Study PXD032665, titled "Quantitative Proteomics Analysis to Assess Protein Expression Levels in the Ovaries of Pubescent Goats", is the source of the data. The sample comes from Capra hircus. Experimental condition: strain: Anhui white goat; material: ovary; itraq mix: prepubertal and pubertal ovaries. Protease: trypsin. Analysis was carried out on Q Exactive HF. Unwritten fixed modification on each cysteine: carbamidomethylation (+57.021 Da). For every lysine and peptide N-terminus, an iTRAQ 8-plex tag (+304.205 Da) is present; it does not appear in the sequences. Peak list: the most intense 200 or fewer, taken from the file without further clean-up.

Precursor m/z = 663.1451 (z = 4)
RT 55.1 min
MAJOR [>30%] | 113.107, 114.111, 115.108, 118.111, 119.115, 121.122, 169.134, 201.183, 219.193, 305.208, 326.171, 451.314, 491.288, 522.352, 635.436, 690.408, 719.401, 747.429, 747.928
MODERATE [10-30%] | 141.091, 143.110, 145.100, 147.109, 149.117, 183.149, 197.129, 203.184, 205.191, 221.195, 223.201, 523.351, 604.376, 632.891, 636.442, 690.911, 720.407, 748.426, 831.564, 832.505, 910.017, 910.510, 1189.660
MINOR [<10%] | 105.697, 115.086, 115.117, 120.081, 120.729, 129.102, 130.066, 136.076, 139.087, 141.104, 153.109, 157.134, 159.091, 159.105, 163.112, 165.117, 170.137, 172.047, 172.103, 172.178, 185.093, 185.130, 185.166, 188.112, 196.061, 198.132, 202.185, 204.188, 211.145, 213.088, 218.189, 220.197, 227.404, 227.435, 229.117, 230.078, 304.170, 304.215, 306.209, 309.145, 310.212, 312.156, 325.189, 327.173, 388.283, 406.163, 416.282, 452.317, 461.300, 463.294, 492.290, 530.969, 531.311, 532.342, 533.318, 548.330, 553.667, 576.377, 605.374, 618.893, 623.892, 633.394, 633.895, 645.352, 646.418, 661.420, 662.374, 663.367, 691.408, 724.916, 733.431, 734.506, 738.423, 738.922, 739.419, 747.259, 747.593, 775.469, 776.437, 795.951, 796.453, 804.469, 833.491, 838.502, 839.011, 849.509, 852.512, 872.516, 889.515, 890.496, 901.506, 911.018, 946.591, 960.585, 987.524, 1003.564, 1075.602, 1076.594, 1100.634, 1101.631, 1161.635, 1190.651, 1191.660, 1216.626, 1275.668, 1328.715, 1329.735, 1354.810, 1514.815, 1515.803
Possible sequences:
  WLDLKDNPLDPVLAK [near certain]
Elemental formula: C102[13C]21H201N28[15N]3O32; Monoisotopic mass: 2648.5670 Da; Intensity explained: 67%; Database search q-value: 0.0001; Residues whose order the peaks leave open: L4-K5
Labelled peaks:
| m/z | ion |
|---|---|
| 113.107 | reporter |
| 114.111 | reporter |
| 115.108 | reporter |
| 115.117 | reporter |
| 118.111 | reporter |
| 119.115 | reporter |
| 121.122 | reporter |
| 159.091 | imm(W) |
| 169.134 | int(PV-CO) |
| 170.137 | int(PV-CO) isotope |
| 183.149 | int(PL-CO) |
| 197.129 | int(PV) |
| 198.132 | int(PV) isotope |
| 211.145 | int(PL) |
| 229.117 | int(LD) |
| 230.078 | int(DN) |
| 310.212 | int(PVL) |
| 312.156 | int(DPV) |
| 326.171 | int(PLD) |
| 327.173 | int(PLD) isotope |
| 416.282 | y5++ |
| 451.314 | y1 |
| 452.317 | y1 isotope |
| 463.294 | a1 |
| 491.288 | b1 |
| 492.290 | b1 isotope |
| 522.352 | y2 |
| 523.351 | y2 isotope |
| 548.330 | int(KD) |
| 576.377 | a2 |
| 604.376 | b2 |
| 605.374 | b2 isotope |
| 623.892 | b5-H2O++ |
| 632.891 | b5++ |
| 633.394 | b5++ isotope |
| 633.895 | b5++ 2nd isotope |
| 635.436 | y3 |
| 636.442 | y3 isotope |
| 661.420 | int(DLK) |
| 662.374 | int(KDN) |
| 690.408 | b6++ |
| 690.911 | b6++ isotope |
| 691.408 | b6++ 2nd isotope |
| 719.401 | b3 |
| 720.407 | b3 isotope |
| 734.506 | y4 |
| 738.423 | b7-H2O++ |
| 738.922 | b7-NH3++ |
| 739.419 | b7-NH3++ isotope |
| 747.429 | b7++ |
| 747.928 | b7++ isotope |
| 748.426 | b7++ 2nd isotope |
| 795.951 | b8++ |
| 796.453 | b8++ isotope |
| 831.564 | y5 |
| 852.512 | b9++ |
| 901.506 | b10-NH3++ |
| 910.017 | b10++ |
| 946.591 | y6 |